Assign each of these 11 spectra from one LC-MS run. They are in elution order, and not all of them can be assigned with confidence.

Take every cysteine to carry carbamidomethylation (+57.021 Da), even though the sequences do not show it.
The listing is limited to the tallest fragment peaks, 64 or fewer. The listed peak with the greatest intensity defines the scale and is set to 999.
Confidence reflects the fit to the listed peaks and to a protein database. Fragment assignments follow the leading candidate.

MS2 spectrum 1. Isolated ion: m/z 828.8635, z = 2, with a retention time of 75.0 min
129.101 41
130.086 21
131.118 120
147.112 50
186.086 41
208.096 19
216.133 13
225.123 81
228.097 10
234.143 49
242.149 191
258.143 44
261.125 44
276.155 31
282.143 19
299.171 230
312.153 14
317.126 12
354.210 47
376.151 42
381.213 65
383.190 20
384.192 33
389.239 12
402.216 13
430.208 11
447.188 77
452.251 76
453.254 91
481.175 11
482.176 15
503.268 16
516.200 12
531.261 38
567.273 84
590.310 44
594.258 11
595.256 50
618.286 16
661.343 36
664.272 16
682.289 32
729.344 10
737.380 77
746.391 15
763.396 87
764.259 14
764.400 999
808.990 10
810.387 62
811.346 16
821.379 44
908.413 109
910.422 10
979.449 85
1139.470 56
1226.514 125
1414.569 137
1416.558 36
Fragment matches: 129.101 y1-H2O, 130.086 y1-NH3, 147.112 y1, 225.123 b2-NH3, 242.149 b2, 258.143 y2-H2O, 276.155 y2, 282.143 b3-NH3, 299.171 b3, 389.239 y3, 590.310 y5, 661.343 y6, 821.379 y7, 1414.569 y13
Candidate peptides:
1. LQGM[Oxidation]SCAACANSIEK via the M+1 peak (99%)

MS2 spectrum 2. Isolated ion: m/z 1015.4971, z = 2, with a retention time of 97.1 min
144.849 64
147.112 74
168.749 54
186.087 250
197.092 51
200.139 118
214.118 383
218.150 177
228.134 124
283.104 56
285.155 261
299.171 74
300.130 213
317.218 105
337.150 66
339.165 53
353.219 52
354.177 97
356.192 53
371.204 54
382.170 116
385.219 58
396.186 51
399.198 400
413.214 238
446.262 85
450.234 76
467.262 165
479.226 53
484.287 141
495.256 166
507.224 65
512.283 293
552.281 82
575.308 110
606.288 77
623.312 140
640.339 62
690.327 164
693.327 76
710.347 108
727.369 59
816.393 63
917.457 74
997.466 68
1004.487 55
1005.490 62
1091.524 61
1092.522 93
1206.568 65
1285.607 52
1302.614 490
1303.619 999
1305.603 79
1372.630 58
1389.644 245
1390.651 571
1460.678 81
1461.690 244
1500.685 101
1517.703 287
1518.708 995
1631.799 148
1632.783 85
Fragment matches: 147.112 y1, 186.087 NA internal, 197.092 b2-NH3, 200.139 y2-H2O, 214.118 b2, 218.150 y2, 228.134 NI internal, 285.155 b3, 299.171 ANI internal, 300.130 NAN internal, 317.218 y3, 356.192 ANIG internal, 371.204 a4, 382.170 b4-NH3, 399.198 b4, 413.214 NANI internal, 446.262 y4, 484.287 a5, 495.256 b5-NH3, 512.283 b5, 552.281 b6-NH3, 575.308 y5, 623.312 b7-NH3, 640.339 b7, 690.327 y6, 710.347 b8-NH3, 727.369 b8, 917.457 y8, 1004.487 y9, 1005.490 y9+i, 1091.524 y10, 1092.522 y10+i, 1302.614 y12, 1303.619 y12+i, 1372.630 y13-NH3, 1389.644 y13, 1390.651 y13+i, 1460.678 y14, 1461.690 y14+i, 1500.685 y15-NH3, 1517.703 y15, 1518.708 y15+i
Candidate peptides:
1. VNANIGASPNSSNIDEEVAK via the M+1 peak (99%)

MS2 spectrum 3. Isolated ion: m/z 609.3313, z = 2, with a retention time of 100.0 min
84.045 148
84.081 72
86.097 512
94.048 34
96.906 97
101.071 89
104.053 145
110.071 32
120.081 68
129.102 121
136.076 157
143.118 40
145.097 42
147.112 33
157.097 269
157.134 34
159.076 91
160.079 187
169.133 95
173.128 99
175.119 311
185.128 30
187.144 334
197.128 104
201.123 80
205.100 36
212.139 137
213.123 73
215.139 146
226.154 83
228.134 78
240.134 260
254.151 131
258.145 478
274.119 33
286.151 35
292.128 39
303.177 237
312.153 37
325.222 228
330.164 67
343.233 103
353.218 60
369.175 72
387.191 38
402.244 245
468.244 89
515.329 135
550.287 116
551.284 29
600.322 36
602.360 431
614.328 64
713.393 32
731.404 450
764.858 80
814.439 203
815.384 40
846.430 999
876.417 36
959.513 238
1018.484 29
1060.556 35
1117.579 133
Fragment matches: 84.045 imm. E-H2O, 86.097 imm. L/I, 101.071 imm. Q, 129.102 a2, 157.097 b2, 159.076 GT internal, 173.128 SL-CO internal, 175.119 y1, 187.144 TL-CO internal, 197.128 TL-H2O internal, 201.123 SL internal, 215.139 TL internal, 228.134 VQ internal, 240.134 b3-H2O, 258.145 b3, 286.151 y2-NH3, 303.177 y2, 312.153 TLD-H2O internal, 330.164 TLD internal, 353.218 b4-H2O, 402.244 y3, 468.244 b5-H2O, 515.329 y4, 550.287 y10-H2O^2, 602.360 y5, 713.393 y6-H2O, 731.404 y6, 846.430 y7, 959.513 y8, 1060.556 y9, 1117.579 y10
Candidate peptides:
1. VGTLDESLVQR via the M+1 peak (99%)

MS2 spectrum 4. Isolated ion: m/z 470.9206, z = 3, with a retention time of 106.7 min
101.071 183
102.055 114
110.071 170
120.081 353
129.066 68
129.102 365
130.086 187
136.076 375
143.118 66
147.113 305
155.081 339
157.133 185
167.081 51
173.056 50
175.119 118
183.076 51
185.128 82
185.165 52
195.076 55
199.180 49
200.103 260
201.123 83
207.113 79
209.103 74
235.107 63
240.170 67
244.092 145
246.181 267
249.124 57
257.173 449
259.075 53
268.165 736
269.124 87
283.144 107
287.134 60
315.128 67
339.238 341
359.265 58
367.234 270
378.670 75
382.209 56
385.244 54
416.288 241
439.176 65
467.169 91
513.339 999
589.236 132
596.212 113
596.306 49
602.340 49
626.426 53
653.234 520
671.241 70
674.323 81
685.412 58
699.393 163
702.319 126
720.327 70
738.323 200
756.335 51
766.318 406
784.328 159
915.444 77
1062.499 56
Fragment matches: 102.055 a1, 110.071 imm. H, 129.102 y1-H2O, 130.086 y1-NH3, 147.113 y1, 155.081 PG internal, 209.103 AH internal, 246.181 y2, 257.173 y5^2, 259.075 b2-H2O, 268.165 LPG internal, 359.265 y3, 367.234 PGLV internal, 416.288 y4, 467.169 b4-H2O, 513.339 y5, 596.212 b5-H2O, 626.426 y6, 653.234 b6-H2O, 671.241 b6, 720.327 b7-CH4SO, 756.335 a7, 766.318 b7-H2O, 784.328 b7
Candidate peptides:
1. EM[Oxidation]AHEGLLPGLVK via the M+1 peak (99%)

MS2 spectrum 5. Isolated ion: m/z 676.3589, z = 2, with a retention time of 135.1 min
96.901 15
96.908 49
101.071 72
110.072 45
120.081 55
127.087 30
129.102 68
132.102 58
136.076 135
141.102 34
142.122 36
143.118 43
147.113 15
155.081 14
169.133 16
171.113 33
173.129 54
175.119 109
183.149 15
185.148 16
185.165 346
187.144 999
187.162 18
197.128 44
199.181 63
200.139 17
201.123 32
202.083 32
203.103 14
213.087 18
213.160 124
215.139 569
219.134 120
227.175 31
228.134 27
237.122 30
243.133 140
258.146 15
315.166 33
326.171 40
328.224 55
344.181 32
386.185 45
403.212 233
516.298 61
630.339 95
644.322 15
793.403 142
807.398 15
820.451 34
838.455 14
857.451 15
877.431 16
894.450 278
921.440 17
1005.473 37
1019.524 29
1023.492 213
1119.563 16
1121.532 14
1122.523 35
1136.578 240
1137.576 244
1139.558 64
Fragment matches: 136.076 imm. Y, 175.119 y1, 187.144 a2, 197.128 b2-H2O, 199.181 II-CO internal, 200.139 NL-CO internal, 215.139 b2, 227.175 II internal, 228.134 NL internal, 243.133 IE internal, 326.171 IET-H2O internal, 328.224 b3, 344.181 IET internal, 386.185 y3-NH3, 403.212 y3, 516.298 y4, 630.339 y5, 793.403 y6, 877.431 y7-NH3, 894.450 y7, 1005.473 y8-H2O, 1023.492 y8, 1136.578 y9, 1137.576 y9+i
Candidate peptides:
1. TIIETYNLPMR via the M+1 peak (99%)

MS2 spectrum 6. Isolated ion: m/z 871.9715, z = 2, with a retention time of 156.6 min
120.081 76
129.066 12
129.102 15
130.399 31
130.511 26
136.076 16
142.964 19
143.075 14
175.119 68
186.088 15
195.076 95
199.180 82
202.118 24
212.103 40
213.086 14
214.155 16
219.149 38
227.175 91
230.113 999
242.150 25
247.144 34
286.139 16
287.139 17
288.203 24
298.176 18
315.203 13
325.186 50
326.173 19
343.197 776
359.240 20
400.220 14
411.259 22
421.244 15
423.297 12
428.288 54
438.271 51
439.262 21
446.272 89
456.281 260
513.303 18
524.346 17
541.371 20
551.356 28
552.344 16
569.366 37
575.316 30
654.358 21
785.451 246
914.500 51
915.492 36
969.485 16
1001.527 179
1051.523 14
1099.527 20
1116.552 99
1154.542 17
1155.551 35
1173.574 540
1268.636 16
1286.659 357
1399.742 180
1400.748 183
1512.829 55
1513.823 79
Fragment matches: 175.119 y1, 199.180 II-CO internal, 202.118 a2, 212.103 b2-H2O, 213.086 b2-NH3, 214.155 QI-CO internal, 227.175 II internal, 230.113 b2, 242.150 QI internal, 286.139 LGD internal, 288.203 y2, 315.203 a3, 325.186 b3-H2O, 326.173 b3-NH3, 343.197 b3, 359.240 y3, 428.288 a4, 438.271 b4-H2O, 446.272 y4, 456.281 b4, 541.371 a5, 551.356 b5-H2O, 552.344 b5-NH3, 569.366 b5, 575.316 y5, 785.451 y7, 914.500 y8, 1001.527 y9, 1099.527 y10-NH3, 1116.552 y10, 1173.574 y11, 1286.659 y12, 1399.742 y13, 1400.748 y13+i, 1512.829 y14, 1513.823 y14+i
Candidate peptides:
1. TQIILGDSEPIESALR via the M+1 peak (99%)

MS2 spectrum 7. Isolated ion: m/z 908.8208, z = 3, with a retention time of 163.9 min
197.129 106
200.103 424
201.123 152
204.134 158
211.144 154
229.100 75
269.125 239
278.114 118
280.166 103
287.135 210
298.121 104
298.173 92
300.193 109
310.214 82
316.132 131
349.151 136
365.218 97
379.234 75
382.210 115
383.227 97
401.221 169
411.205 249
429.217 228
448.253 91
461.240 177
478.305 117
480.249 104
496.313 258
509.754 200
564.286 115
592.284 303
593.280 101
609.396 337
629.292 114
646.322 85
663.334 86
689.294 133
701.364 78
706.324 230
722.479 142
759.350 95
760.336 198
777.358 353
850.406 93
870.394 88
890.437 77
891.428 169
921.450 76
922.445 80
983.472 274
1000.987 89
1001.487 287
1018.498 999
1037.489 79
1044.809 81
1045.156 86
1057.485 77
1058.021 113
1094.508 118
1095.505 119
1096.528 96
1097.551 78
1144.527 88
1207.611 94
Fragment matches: 211.144 b2, 300.193 SVL internal, 310.214 b3, 379.234 b4-H2O, 383.227 PVSV internal, 448.253 y4, 478.305 b5-H2O, 496.313 b5, 509.754 y9^2, 609.396 b6, 722.479 b7, 850.406 y7, 921.450 y8, 922.445 y8+i, 1001.487 y18^2, 1018.498 y9, 1058.021 y19^2, 1207.611 y22^2
Candidate peptides:
1. IPVSVLIPAKN[Deamidated]EESNLPACLESVSR via the M+1 peak (45%)
2. IPVSVLIPAKNEESN[Deamidated]LPACLESVSR via the M+1 peak (35%)
3. IPVSVLIPAKNEESNLPACLESVSR via the M+2 peak (10%)

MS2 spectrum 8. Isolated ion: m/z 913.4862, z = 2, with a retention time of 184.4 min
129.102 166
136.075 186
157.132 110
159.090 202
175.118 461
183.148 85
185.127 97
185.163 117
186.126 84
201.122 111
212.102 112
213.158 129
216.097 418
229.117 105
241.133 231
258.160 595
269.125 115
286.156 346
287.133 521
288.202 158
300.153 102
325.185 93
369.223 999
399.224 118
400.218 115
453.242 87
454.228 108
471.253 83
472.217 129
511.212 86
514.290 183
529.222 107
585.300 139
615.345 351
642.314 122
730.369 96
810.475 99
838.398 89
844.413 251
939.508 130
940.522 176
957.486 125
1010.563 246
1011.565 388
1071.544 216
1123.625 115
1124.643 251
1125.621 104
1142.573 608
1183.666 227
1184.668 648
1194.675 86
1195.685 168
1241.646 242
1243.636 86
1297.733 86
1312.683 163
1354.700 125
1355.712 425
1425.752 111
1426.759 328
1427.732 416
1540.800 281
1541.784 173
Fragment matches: 175.118 y1, 216.097 b2, 269.125 b3-H2O, 287.133 b3, 325.185 NIP internal, 369.223 y3, 400.218 b4, 453.242 b5-H2O, 454.228 b5-NH3, 471.253 b5, 810.475 y7, 939.508 y8, 1010.563 y9, 1011.565 y9+i, 1123.625 y10, 1194.675 y11, 1195.685 y11+i, 1354.700 y12, 1355.712 y12+i, 1425.752 y13, 1426.759 y13+i
Candidate peptides:
1. SQALACAIAETLNIPPR via the M+1 peak (99%)

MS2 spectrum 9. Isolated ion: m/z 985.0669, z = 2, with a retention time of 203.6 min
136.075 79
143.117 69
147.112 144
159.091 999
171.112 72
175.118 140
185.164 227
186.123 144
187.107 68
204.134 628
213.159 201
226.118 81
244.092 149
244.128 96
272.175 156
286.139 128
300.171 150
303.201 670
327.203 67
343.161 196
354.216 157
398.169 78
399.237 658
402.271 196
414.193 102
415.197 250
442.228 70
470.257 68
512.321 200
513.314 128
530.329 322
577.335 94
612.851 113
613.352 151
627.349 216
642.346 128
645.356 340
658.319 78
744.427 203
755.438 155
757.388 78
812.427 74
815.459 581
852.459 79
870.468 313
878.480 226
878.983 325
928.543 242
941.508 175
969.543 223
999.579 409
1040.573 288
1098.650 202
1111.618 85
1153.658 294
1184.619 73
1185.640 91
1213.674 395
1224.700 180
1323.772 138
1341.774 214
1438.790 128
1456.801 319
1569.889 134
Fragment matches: 143.117 VA-CO internal, 147.112 y1, 159.091 imm. W, 171.112 VA internal, 185.164 a2, 186.123 y2-H2O, 187.107 y2-NH3, 204.134 y2, 213.159 b2, 244.092 DQ internal, 244.128 DK internal, 272.175 LW-CO internal, 286.139 DVA internal, 300.171 LW internal, 303.201 y3, 327.203 QVV internal, 343.161 VDQ internal, 399.237 b3, 402.271 y4, 415.197 WLD internal, 442.228 VDQV internal, 512.321 b4, 530.329 y5, 577.335 b10^2, 612.851 b11^2, 613.352 b11^2+i, 627.349 b5, 645.356 y6, 744.427 y7, 755.438 b6, 815.459 y8, 852.459 b7-H2O, 870.468 b7, 878.480 y16^2, 878.983 y16^2+i, 928.543 y9, 969.543 b8, 999.579 y10, 1040.573 b9, 1098.650 y11, 1153.658 b10, 1213.674 y12, 1224.700 b11, 1323.772 b12, 1341.774 y13, 1438.790 b13, 1456.801 y14, 1569.889 y15
Candidate peptides:
1. VLWLDKDVAIAVDQVVGK via the M+1 peak (99%)

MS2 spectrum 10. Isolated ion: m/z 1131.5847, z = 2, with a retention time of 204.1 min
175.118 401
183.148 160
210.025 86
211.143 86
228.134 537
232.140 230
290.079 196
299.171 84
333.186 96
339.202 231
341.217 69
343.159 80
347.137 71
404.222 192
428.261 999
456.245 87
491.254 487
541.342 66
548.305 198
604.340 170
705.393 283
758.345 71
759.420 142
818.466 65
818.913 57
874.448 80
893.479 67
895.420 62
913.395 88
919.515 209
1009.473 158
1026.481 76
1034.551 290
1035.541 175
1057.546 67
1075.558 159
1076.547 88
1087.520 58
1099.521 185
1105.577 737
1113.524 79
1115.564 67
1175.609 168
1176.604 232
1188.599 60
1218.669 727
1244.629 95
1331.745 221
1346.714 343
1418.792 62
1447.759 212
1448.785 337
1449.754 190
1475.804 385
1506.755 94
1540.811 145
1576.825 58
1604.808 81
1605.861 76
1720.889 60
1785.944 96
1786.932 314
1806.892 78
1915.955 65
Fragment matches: 175.118 y1, 228.134 b2, 232.140 y2, 333.186 y3, 341.217 b3, 343.159 NLD internal, 404.222 y4, 456.245 b4, 491.254 y5, 604.340 y6, 705.393 y7, 1447.759 y15, 1576.825 y16
Candidate peptides:
1. LNLDTQEGSIVADTVTLSATGR via the M+1 peak (95%)

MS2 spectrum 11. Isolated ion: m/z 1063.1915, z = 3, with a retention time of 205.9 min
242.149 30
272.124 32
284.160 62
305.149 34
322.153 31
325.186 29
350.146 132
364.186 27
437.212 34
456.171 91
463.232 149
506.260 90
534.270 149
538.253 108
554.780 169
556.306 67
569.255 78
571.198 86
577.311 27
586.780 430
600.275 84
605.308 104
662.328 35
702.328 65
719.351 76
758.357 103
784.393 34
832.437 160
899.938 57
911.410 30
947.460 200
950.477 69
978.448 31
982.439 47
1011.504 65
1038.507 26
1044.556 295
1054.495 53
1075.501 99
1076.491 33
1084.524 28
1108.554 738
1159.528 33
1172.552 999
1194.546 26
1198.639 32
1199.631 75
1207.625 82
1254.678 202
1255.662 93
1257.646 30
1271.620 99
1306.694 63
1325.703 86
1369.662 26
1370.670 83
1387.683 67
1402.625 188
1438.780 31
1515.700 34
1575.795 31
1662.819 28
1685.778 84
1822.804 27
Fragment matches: 322.153 y2, 350.146 b2, 463.232 b3, 534.270 b4, 577.311 a5, 605.308 b5, 662.328 b6, 719.351 b7, 832.437 b8, 947.460 b9, 1159.528 b11
Candidate peptides:
1. YWLAAGGIDPDQEISTIVVPPPQMVAN[Deamidated]M[Oxidation]R via the M+2 peak (50%)
2. YWLAAGGIDPDQ[Deamidated]EISTIVVPPPQMVANM[Oxidation]R via the M+2 peak (10%)
3. YWLAAGGIDPDQEISTIVVPPPQ[Deamidated]MVANM[Oxidation]R via the M+2 peak (10%)
4. YWLAAGGIDPDQEISTIVVPPPQMVANM[Oxidation]R via the M+3 peak (5%)
5. other (25%)

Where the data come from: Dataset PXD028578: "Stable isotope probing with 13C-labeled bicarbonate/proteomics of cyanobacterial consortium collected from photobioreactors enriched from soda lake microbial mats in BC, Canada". Sample details: organism: cyanobacterial consortium (Candidatus Phormidium alkaliphilum with heterotrophic bacteria); material: cell pellet; treatment: 13C-bicarbonate (2% 13C); setting: stirred photobioreactor, 16:8 h light:dark. Proteins were cut into peptides with trypsin. Acquisition: HCD on Q Exactive.